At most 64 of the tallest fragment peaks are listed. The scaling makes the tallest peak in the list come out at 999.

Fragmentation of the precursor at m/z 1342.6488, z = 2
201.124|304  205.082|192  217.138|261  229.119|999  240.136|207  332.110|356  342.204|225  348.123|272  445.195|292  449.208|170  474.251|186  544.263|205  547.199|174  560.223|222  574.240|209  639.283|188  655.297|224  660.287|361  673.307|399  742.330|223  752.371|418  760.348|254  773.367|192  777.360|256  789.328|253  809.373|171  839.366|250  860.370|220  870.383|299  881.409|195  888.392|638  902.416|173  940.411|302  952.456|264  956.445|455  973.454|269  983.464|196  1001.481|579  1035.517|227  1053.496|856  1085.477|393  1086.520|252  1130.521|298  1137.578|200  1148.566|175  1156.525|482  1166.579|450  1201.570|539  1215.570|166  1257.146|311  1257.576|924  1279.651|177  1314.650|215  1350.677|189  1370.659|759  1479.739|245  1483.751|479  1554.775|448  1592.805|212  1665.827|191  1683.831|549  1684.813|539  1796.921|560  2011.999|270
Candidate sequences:
- VEISDESQLEALLTAEKYSEMIGE 0.50
- VEISDESQIEALLTAEKYSEMIGE 0.50
The sequence fits with Ile and with Leu.
Measured neutral mass: 2683.283 Da
What each peak is, taking the likeliest candidate: 205.082: y2, 449.208: y4, 956.445: y8, 1085.477: y9, 1156.525: y10, 1257.576: y11, 1370.659: y12, 1483.751: y13, 1554.775: y14, 1683.831: y15, 1796.921: y16, 2011.999: y18, 229.119: b2, 342.204: b3, 544.263: b5, 673.307: b6, 760.348: b7, 888.392: b8, 1001.481: b9, 1130.521: b10, 1201.570: b11, 1314.650: b12, 1665.827: y15-H2O, 655.297: b6-H2O, 742.330: b7-H2O, 870.383: b8-H2O, 983.464: b9-H2O, 201.124: a2, 332.110: internal SDE, 348.123: internal SEM, 445.195: internal EISD

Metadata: Organism(s): Staphylococcus aureus. Sample details: material: cytoplasmic proteins; method: label-free nanoLC-MS/MS. Proteolysis was carried out with trypsin.